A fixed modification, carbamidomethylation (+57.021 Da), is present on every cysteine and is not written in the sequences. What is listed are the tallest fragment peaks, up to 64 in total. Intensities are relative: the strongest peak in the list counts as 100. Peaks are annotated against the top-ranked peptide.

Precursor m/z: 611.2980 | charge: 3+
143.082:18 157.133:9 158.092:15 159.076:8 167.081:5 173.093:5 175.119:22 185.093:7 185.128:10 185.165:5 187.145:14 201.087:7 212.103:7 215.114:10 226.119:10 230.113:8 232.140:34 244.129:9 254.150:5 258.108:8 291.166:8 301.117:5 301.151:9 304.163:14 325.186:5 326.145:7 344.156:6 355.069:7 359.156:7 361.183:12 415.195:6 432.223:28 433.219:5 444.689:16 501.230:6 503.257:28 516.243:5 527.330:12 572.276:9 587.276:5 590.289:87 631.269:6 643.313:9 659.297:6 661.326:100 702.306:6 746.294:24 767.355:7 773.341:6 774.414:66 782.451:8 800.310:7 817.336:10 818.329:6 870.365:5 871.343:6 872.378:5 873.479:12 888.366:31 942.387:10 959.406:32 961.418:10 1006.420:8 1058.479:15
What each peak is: {"175.12": "y1 +R", "232.14": "y2 +G", "361.18": "y3 +E", "432.22": "y4 +A", "503.26": "y5 +A", "590.29": "y6 +S", "661.33": "y7 +A", "774.41": "y8 +L", "873.48": "y9 +V", "143.08": "b2 +AA", "258.11": "b3 +D", "501.23": "b5 +DK", "659.30": "b7 +SA", "773.34": "b8 +N", "888.37": "b9 +D", "444.69": "b9 2+", "959.41": "b10 +A", "1058.48": "b11 +V", "158.09": "y1-NH3", "215.11": "y2-NH3", "344.16": "y3-NH3", "415.20": "y4-NH3", "572.28": "y6-H2O", "643.31": "y7-H2O", "870.37": "b9-H2O", "871.34": "b9-NH3", "942.39": "b10-NH3", "230.11": "a3", "157.13": "internal LA-CO", "159.08": "internal SA", "173.09": "internal AE-CO", "185.13": "internal LA", "201.09": "internal AE", "244.13": "internal DK", "301.12": "internal AND", "301.15": "internal ASAA", "359.16": "internal DDK"}
Plausible peptides:
1. AADDKSANDAVLASAAEGR (confidence 99%)
PTMs: none | Chemical formula: C73H122N24O31 | Monoisotopic mass: 1830.8708 Da | Precursor mass error: +0.8 ppm | Matched intensity: 76% | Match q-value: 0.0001 | Protein: Single-stranded TG1-3 DNA-binding protein (MMYC01_200135, A0A150ASG8) | Organism: Madurella mycetomatis | Measured neutral mass: 1830.872 Da

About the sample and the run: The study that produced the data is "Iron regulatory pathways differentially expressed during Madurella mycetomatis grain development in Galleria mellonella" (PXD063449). Sample origin: Madurella mycetomatis. The sample: strain: MM55; material: mycelia; treatment: iron limitation; time: 7 days; medium: iron-deplete yeast nitrogen base with glucose and glutamine, pH 6.5; extract: SDS lysate, FASP tryptic digest. For digestion, trypsin was used. MS/MS on Q Exactive, fragmentation by HCD.